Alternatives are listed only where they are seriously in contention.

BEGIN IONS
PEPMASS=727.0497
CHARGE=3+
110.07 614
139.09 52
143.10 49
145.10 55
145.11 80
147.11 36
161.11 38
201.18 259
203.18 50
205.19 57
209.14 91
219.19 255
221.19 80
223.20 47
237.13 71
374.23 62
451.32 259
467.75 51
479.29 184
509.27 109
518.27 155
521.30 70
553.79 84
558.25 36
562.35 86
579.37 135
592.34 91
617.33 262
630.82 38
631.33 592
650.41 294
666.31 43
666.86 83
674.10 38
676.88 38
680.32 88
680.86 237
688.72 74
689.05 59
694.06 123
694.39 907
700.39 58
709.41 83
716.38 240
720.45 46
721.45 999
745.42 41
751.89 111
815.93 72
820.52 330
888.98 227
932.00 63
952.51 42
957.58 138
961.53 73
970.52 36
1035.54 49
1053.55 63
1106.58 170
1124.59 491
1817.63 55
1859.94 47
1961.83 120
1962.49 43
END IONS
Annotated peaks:
- y1+, 451.32
- y2+, 579.37
- y3+, 650.41
- y4+, 721.45
- y5+, 820.52
- y6+, 957.58
- y6++, 479.29
- y12++, 745.42
- b10++, 680.32
- y2-NH3+, 562.35
- b2-H3PO4+, 521.30
- b3-H3PO4+, 592.34
- b7-H3PO4+, 952.51
- b8-H3PO4+, 1053.55
- b9-H3PO4+, 1124.59
- b10-H3PO4++, 631.33
- b11-H3PO4++, 680.86
- b12-H3PO4++, 716.38
- b13-H3PO4++, 751.89
- b14-H3PO4++, 815.93
- p-H3PO4+++, 694.39
- int HV-CO, 209.14
- int HV, 237.13
- imm(H), 110.07
Top candidate: (itraq8)-S(ph)FATGTTTAHVAAQK(itraq8)
How sure: firm, 99%
PTMs: an iTRAQ 8-plex tag on the N-terminus, phosphorylation on S1 and an iTRAQ 8-plex tag on K15 | Theoretical neutral mass: 2178.1296 Da | Error: -1.0 ppm | Backbone bonds with an ion: 7 of 14 | Order not fixed by the main ion series: S1-A3, T4-A9

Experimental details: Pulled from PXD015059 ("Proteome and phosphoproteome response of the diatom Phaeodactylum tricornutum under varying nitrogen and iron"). The sample was taken from Phaeodactylum tricornutum. Recorded for this sample: material: cells; fraction: fraction 3. Instrument for these spectra: LTQ Orbitrap Velos.